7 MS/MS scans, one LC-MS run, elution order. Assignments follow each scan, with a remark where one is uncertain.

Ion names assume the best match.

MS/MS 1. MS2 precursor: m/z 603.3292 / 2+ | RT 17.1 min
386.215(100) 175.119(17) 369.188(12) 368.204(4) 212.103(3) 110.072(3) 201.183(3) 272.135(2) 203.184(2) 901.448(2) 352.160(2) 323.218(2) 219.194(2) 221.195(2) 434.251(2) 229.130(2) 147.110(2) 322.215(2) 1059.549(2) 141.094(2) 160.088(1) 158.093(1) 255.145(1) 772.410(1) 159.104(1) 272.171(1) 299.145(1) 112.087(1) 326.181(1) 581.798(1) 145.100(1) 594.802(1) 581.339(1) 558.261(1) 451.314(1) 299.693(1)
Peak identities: 175.119 y1 +R | 272.171 y2 +P | 772.410 y6 | 434.251 b1 +(+304.21)-E | 158.093 y1-NH3 | 255.145 y2-NH3 | 110.072 imm. H | 112.087 imm. R-NH3
Possible identities:
  (+304.21)-EYHTVPR - uncertain

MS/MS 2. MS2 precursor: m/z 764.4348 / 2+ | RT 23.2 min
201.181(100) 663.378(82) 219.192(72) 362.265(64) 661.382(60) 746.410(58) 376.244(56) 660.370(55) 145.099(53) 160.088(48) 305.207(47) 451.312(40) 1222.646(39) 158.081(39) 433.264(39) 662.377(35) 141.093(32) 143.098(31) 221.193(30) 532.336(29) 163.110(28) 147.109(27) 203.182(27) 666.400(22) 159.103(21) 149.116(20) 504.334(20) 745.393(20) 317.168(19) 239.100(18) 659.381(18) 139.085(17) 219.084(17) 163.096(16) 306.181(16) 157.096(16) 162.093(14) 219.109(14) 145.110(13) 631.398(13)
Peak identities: 451.312 y1 +K(+304.21) | 666.400 y3 +SQ | 376.244 b1 +(+304.21)-A | 433.264 b2 +G | 532.336 b3 +V | 631.398 b4 +V | 504.334 a3 | 305.207 cleaved tag
Possible identities:
  (+304.21)-AGVVDDSQK(+304.21) selected as M+1 - favoured

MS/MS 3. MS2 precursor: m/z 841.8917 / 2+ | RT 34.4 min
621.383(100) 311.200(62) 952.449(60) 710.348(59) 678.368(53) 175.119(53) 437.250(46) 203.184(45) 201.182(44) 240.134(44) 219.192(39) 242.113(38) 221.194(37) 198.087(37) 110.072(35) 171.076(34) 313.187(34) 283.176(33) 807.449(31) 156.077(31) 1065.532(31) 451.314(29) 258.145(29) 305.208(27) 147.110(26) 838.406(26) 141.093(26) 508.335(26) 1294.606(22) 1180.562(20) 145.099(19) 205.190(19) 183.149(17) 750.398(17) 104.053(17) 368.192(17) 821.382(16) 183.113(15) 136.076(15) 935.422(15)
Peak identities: 175.119 y1 +R | 437.250 y3 +YV | 710.348 y6 +GTD | 838.406 y7 +Q | 952.449 y8 +N | 1065.532 y9 +L | 1180.562 y10 +D | 1294.606 y11 +N | 258.145 b3 +LSG | 821.382 y7-NH3 | 935.422 y8-NH3 | 183.113 b2-H2O | 240.134 b3-H2O | 104.053 imm. M | 136.076 imm. Y
Possible identities:
  LSGMNDLNQGTDYVR - secure

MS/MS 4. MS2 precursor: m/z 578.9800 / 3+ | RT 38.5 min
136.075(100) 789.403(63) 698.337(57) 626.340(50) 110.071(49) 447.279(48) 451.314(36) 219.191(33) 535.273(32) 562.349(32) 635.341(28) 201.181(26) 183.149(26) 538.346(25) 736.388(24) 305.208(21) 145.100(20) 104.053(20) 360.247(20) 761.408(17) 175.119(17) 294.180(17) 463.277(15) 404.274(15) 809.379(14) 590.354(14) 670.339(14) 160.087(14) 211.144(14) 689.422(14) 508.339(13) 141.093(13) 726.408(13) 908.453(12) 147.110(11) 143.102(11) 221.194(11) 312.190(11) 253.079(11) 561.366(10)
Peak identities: 175.119 y1 +R | 809.379 y7 | 908.453 y8 +V | 404.274 b1 +(+304.21)-V | 590.354 b2 +W | 689.422 b3 +V | 463.277 b5 2+ +HV | 110.071 imm. H | 136.075 imm. Y | 305.208 cleaved tag
Possible identities:
  (+304.21)-VWVHVEGYSTPR selected as M+1 - uncertain

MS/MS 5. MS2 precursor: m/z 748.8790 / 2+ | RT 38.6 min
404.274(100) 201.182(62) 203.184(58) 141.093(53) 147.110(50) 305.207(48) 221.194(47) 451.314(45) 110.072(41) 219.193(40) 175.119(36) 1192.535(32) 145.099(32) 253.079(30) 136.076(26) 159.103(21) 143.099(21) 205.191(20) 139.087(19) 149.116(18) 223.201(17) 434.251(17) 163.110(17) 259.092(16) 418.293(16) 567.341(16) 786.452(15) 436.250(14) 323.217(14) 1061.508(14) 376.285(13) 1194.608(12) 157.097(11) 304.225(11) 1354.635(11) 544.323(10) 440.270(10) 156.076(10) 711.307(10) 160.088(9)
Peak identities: 175.119 y1 +R | 544.323 y5 | 786.452 y7 +LE | 1061.508 y9 +C(+57.02)D | 436.250 b1 +(+304.21)-M | 711.307 b3 +C(+57.02)D
Possible identities:
  (+304.21)-MC(+57.02)DLELAGQR - uncertain

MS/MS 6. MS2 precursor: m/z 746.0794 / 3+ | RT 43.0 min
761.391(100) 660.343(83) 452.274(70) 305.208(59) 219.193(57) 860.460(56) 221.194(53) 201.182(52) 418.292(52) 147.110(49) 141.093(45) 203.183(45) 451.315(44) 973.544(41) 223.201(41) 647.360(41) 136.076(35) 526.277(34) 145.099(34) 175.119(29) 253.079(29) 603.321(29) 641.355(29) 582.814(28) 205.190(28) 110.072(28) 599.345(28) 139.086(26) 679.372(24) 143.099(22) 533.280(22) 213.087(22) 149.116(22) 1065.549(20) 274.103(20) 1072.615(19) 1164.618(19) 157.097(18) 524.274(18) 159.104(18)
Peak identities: 175.119 y1 +R | 603.321 y7 | 660.343 y8 +G | 761.391 y9 +T | 860.460 y10 +V | 973.544 y11 +L | 1072.615 y12 +V | 679.372 b3 +MK(+304.21)D | 1065.549 b7 | 533.280 b7 2+ | 1164.618 b8 +V | 582.814 b8 2+ | 524.274 b7-H2O 2+ | 274.103 int TGD
Possible identities:
  MK(+304.21)DITGDVVLVTGGGSGIGR - probable

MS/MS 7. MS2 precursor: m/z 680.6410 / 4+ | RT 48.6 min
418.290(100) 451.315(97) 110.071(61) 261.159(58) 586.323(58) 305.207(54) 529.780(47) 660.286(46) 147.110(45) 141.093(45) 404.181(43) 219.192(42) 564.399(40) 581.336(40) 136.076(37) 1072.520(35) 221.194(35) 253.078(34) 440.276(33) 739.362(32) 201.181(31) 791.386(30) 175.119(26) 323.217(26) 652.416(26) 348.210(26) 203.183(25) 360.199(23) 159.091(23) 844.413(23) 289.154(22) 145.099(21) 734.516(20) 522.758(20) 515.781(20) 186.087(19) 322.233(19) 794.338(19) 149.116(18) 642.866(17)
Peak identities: 451.315 y1 +K(+304.21) | 564.399 y2 +I | 734.516 y4 +GL | 791.386 b4 | 529.780 b7 2+ +PGL | 586.323 b8 2+ +L | 642.866 b9 2+ +L | 110.071 imm. H | 136.076 imm. Y
Possible identities:
  (+304.21)-AHDYPGLLLQATASGNAGLIK(+304.21) selected as M+1 - probable

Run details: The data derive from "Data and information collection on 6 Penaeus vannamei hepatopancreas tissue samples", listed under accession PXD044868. The sample analysed here came from Penaeus vannamei. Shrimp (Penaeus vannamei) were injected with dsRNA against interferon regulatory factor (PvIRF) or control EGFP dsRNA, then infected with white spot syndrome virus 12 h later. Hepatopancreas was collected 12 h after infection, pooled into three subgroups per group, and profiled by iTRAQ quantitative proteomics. The protease used was trypsin. Note that the instrument was Q Exactive HF.